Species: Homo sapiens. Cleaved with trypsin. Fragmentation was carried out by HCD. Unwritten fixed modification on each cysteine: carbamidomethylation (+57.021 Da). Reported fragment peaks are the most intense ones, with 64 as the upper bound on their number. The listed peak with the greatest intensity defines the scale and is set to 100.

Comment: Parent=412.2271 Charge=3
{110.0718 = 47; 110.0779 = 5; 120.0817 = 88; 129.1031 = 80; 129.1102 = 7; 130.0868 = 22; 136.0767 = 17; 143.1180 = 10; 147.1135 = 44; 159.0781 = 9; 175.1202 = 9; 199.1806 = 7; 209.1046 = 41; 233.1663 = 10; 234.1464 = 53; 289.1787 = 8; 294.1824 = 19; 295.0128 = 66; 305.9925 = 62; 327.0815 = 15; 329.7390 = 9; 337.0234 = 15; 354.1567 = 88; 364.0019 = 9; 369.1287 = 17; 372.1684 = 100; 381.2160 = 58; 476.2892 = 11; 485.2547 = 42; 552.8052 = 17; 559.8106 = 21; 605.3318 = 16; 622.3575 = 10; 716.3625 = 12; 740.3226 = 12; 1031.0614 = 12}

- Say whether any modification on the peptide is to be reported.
  Nope.

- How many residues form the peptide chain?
  Peptide length = 10 residues.

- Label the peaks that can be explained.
  147.1135 [y1], 234.1464 [y2], 381.2160 [y3], 622.3575 [y5], 209.1046 [b2], 372.1684 [b3], 485.2547 [b4], 129.1031 [y1-18], 130.0868 [y1-17], 476.2892 [y4-18], 605.3318 [y5-17], 354.1567 [b3-18], 110.0718 [imm H], 120.0817 [imm F], 136.0767 [imm Y]

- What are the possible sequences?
  1) HAYLQQLFSK 99%

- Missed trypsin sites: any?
  Count: 0.

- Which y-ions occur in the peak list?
  y1, y2, y3 and y5.